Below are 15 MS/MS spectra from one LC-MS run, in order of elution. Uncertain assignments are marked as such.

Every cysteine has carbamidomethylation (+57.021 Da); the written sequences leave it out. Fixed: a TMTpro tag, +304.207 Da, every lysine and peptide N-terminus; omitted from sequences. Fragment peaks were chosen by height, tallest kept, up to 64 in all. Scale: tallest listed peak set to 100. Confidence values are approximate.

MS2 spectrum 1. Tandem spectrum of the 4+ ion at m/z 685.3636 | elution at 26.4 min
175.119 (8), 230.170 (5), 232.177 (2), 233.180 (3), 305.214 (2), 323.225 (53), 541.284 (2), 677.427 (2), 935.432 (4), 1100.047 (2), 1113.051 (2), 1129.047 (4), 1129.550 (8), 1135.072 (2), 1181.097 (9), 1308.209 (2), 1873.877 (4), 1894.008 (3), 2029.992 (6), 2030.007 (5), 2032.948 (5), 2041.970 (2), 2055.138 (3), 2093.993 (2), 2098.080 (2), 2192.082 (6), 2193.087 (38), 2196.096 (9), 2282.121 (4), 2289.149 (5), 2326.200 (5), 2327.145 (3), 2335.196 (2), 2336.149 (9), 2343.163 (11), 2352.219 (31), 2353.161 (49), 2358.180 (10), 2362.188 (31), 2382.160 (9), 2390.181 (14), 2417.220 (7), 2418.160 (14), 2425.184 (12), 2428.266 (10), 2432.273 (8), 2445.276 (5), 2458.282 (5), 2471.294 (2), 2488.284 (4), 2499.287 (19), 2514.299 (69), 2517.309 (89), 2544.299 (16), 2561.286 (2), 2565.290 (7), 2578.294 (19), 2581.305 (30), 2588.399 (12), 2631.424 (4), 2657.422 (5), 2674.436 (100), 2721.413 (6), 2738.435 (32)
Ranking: not identified
Measured neutral mass: 2737.425 Da

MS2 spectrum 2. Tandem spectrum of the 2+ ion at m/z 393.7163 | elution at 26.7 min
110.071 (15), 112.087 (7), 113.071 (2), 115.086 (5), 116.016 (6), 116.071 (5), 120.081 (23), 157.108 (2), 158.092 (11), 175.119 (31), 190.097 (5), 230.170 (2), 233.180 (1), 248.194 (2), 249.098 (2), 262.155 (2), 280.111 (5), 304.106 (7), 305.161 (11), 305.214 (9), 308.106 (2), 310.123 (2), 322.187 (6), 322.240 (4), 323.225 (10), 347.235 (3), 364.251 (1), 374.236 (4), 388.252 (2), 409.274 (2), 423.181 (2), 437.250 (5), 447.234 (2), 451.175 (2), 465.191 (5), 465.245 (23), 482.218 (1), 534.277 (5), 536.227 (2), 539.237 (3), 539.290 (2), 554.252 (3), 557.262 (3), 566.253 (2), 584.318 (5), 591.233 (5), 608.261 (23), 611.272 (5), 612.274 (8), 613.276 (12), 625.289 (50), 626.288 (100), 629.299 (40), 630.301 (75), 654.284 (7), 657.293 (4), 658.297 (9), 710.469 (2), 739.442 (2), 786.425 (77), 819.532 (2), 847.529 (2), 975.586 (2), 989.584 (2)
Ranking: no reliable match
Measured neutral mass: 785.418 Da

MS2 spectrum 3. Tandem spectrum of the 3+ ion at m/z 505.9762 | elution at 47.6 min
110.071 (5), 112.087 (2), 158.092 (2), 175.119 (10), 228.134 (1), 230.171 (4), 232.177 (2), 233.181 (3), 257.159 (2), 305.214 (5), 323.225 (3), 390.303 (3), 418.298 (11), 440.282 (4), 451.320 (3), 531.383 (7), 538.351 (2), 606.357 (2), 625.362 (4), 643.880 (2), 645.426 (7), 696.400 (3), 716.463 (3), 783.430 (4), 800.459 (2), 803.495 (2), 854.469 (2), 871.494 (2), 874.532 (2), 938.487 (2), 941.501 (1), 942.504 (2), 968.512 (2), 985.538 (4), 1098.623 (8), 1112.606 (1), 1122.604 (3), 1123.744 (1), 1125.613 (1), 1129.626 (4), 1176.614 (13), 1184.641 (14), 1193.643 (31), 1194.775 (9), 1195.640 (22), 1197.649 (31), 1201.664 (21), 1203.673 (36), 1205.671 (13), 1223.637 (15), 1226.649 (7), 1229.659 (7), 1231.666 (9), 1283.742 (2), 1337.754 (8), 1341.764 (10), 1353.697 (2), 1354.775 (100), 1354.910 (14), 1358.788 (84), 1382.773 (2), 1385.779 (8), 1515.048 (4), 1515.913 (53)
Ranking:
1) ILNARCPLVR (0.90)
PTMs: only the fixed ones
Mass error: +1.8 ppm
Explained intensity: 20%
Backbone bonds with an ion: 5 of 9
Measured neutral mass: 1514.907 Da
Fragment ions: imm R-NH3 112.087, y1-NH3 158.092, y1 175.119, y2-NH3 257.159, cleaved tag 305.214, a1 390.303, b1 418.298, b2 531.383, b3 645.426, b4 716.463, y6-NH3 783.430, y6 800.459, y7-NH3 854.469, y7 871.494, y8-NH3 968.512, y8 985.538, y9 1098.623, prec 1515.913

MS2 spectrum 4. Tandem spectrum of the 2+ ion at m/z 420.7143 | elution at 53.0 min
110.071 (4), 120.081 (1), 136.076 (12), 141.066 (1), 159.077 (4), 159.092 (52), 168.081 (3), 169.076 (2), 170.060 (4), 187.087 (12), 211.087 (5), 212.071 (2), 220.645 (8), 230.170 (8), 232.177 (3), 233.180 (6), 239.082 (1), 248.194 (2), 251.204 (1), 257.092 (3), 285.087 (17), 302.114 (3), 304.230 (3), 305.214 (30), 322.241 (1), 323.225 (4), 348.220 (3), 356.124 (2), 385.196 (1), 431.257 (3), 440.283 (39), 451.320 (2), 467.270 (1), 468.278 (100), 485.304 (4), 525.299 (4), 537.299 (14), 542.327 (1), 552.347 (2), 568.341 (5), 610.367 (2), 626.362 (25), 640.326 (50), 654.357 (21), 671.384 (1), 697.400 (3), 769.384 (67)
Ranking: no reliable match
Measured neutral mass: 839.414 Da

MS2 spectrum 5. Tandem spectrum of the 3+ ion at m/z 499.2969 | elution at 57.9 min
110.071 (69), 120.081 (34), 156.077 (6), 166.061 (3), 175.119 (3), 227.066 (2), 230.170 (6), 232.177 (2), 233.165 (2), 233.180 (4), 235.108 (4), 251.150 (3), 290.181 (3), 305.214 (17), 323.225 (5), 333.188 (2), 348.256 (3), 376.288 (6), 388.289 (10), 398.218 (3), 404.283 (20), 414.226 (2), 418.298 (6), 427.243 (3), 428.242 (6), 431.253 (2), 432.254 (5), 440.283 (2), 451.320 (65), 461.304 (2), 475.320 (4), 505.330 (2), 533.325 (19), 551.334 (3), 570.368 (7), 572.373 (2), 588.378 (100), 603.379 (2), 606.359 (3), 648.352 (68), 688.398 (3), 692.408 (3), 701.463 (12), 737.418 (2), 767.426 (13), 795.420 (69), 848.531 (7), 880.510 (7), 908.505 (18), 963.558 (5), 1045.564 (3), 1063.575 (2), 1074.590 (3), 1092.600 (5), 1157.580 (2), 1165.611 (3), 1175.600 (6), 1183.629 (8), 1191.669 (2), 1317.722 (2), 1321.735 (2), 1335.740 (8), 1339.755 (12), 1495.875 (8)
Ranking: unknown
Measured neutral mass: 1494.869 Da

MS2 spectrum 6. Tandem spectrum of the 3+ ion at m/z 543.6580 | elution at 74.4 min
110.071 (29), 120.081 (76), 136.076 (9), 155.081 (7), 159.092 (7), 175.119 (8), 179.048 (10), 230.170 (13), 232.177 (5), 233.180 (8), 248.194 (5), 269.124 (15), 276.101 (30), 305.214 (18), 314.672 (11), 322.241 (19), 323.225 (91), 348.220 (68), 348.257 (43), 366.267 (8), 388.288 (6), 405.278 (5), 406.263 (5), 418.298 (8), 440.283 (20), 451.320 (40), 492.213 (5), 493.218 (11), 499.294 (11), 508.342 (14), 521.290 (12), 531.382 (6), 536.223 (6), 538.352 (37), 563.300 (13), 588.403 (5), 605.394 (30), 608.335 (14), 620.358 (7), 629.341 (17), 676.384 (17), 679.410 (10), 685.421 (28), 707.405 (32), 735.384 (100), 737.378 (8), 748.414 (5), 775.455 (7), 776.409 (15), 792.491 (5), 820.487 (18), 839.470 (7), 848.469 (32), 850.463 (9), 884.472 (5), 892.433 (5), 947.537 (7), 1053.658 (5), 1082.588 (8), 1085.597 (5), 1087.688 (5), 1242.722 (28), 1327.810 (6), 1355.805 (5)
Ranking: not identified
Measured neutral mass: 1627.952 Da

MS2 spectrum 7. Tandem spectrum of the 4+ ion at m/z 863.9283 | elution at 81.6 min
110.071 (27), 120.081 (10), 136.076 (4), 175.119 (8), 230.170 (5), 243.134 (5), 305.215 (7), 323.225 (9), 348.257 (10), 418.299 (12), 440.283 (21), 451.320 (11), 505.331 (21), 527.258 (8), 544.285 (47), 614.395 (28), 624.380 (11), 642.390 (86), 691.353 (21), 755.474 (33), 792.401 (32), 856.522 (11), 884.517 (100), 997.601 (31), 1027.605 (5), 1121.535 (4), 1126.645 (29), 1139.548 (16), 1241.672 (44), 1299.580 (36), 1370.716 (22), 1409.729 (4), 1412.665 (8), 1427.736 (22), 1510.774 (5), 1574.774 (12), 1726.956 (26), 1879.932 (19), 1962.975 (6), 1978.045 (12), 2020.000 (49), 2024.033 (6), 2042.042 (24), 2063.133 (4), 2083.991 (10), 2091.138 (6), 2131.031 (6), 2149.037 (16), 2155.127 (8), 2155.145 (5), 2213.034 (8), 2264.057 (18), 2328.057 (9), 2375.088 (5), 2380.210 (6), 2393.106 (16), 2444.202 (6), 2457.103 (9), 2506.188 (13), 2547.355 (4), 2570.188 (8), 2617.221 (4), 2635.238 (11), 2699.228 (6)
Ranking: none found
Measured neutral mass: 3451.684 Da

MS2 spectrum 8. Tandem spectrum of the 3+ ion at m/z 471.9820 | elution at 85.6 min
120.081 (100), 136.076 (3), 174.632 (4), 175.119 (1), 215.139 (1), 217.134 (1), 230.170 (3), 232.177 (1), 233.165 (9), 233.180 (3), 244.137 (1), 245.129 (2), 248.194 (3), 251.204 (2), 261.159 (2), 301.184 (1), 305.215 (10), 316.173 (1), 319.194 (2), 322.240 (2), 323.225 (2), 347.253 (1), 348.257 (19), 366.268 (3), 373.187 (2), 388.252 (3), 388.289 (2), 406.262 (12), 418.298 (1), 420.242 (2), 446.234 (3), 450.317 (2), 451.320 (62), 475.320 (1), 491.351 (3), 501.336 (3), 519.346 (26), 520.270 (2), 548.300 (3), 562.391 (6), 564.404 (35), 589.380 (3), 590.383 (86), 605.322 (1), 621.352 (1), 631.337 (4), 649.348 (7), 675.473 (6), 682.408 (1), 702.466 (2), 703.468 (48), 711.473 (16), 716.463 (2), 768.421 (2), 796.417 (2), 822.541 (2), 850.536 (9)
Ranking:
1) LTALLFK (0.35)
2) LTAIFLK (0.10)
3) LTAILFK (0.05)
Measured neutral mass: 1412.924 Da
Fragment ions under the best match: imm F 120.081, int LF-CO 233.165, int LF 261.159, cleaved tag 305.215, b1 418.298, y1 451.320, a2 491.351, b2-H2O 501.336, b2 519.346, a3 562.391, b3 590.383, a4 675.473, b4 703.468, y3 711.473

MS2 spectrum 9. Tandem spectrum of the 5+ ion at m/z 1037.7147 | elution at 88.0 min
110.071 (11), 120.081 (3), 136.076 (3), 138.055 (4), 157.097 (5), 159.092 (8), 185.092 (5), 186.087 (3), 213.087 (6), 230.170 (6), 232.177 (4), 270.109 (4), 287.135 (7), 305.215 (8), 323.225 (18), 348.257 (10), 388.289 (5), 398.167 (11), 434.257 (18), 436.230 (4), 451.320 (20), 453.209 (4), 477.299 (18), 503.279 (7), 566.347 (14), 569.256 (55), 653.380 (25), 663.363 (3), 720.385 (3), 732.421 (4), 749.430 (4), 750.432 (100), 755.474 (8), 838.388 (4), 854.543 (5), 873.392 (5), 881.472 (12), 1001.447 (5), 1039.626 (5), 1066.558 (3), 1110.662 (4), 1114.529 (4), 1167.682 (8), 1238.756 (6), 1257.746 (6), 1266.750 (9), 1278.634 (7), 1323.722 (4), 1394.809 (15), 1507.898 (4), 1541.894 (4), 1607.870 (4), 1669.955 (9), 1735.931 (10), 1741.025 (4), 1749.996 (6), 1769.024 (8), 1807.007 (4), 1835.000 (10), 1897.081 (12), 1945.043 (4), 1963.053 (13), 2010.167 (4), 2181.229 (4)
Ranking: no confident match
Measured neutral mass: 5183.537 Da

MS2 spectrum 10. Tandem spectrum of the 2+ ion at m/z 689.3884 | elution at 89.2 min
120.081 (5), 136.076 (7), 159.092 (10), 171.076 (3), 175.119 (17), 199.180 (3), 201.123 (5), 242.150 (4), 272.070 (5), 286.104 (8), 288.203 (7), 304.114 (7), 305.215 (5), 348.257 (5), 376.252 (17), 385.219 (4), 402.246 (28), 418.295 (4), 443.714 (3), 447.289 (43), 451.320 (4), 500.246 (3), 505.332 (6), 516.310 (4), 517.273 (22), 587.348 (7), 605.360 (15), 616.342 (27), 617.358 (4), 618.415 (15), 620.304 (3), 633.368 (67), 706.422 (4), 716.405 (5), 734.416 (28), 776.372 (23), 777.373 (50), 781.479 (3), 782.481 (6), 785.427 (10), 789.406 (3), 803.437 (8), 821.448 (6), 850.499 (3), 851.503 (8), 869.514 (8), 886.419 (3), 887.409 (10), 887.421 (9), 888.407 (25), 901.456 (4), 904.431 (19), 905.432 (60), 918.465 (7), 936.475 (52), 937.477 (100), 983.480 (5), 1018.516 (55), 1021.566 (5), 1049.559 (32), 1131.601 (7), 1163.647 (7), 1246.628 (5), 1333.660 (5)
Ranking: no reliable match
Measured neutral mass: 1376.762 Da
A peptide near this m/z would explain some peaks: AAWTSDIIQCVDNIR [z=3] - y1 175.119, y2 288.203, y3 402.246, b2 447.289, y4 517.273, y5 616.342, b3 633.368, b4 734.416, y6 776.372, b5 821.448, y7 904.431, b6 936.475, b7 1049.559

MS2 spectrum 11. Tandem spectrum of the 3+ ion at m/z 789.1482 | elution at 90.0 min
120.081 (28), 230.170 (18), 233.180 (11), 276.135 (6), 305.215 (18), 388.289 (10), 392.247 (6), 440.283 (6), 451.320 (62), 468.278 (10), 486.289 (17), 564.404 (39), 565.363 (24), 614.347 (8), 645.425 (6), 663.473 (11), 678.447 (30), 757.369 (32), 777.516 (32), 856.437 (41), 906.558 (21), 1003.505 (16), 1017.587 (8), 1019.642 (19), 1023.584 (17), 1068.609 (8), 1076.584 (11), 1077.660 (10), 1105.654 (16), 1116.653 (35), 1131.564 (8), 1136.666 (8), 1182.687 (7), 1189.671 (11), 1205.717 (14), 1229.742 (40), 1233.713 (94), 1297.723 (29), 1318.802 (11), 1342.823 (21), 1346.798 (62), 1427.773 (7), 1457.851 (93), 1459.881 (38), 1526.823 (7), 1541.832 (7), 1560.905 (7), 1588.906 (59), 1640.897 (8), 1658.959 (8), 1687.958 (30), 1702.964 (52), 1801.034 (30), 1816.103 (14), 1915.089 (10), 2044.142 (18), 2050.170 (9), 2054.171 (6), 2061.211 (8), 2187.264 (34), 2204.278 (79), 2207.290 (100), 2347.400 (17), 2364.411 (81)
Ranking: unassigned
Measured neutral mass: 2364.423 Da

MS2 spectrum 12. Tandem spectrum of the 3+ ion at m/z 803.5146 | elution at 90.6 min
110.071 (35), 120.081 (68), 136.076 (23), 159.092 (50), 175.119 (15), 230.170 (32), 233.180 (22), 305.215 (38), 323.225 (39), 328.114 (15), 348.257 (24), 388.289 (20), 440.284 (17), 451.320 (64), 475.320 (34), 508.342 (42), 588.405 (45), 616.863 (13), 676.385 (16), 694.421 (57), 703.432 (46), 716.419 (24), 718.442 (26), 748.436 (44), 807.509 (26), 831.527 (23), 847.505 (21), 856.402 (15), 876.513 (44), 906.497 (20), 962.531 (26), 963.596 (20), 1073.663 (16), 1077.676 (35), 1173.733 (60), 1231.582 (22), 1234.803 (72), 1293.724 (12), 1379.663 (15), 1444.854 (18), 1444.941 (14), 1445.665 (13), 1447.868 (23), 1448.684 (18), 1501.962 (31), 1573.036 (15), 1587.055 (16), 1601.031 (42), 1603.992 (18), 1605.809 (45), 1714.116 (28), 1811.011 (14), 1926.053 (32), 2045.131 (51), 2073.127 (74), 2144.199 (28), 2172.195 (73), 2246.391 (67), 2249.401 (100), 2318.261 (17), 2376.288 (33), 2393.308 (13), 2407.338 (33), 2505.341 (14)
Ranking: no confident match
Measured neutral mass: 2407.522 Da

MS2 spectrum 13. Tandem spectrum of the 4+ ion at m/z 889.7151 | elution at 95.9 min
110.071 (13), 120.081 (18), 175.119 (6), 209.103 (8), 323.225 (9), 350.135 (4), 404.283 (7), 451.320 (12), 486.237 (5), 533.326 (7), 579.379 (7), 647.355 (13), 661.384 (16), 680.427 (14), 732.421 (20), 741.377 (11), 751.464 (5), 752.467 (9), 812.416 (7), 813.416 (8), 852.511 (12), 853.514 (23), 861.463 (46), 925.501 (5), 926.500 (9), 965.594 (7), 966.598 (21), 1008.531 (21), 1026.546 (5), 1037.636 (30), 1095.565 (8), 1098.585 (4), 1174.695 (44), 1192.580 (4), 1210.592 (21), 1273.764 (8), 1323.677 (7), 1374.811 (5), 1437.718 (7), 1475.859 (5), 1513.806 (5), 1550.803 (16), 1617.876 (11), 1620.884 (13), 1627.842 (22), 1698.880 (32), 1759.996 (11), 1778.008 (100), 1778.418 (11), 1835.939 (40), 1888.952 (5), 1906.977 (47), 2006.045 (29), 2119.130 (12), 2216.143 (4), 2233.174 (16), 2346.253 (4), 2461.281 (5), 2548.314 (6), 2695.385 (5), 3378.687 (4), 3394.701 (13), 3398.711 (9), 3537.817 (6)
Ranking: none found
Measured neutral mass: 3554.831 Da

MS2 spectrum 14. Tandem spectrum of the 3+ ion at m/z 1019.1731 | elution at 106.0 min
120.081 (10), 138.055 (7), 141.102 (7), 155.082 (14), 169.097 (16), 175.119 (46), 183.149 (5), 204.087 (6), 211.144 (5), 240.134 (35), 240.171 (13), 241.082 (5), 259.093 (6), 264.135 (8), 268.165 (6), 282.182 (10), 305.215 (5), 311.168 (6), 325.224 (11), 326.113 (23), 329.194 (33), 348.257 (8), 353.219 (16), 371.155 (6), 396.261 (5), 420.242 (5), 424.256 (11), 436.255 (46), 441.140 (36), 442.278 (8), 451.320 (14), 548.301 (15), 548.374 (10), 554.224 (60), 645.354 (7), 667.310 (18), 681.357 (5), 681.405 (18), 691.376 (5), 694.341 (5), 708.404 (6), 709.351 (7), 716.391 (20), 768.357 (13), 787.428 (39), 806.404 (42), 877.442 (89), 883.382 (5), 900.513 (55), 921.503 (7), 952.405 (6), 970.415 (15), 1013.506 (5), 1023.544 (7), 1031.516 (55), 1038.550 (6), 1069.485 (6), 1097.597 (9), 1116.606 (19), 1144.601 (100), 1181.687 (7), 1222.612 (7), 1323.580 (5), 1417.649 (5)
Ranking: not identified
Measured neutral mass: 3054.497 Da

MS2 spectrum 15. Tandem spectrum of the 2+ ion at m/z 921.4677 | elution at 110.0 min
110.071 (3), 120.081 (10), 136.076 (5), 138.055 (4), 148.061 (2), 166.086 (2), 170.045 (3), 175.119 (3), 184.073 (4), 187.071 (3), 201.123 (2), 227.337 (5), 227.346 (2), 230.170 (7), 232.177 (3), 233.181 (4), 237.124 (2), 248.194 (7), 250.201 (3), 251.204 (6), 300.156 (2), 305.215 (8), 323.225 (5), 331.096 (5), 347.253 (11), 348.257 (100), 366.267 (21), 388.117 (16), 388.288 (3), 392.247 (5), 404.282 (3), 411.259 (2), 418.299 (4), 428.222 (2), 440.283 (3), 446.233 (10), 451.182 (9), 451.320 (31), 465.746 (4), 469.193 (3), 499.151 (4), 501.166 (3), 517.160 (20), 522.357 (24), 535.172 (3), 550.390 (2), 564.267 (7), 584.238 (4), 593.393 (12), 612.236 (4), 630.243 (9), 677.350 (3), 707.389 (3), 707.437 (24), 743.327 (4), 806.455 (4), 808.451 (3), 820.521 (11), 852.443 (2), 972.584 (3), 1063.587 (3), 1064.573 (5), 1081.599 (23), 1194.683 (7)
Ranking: none found
Measured neutral mass: 1840.921 Da

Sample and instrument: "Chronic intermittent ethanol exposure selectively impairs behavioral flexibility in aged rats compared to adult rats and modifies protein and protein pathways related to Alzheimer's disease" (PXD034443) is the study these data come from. Sampled organism(s): Rattus norvegicus. The sample: material: hippocampus; time: aged (70 weeks old at start); tmt mix: ethanol gavage and water gavage rats; fraction: 3. Proteins were digested with trypsin. Instrument used: Q Exactive HF.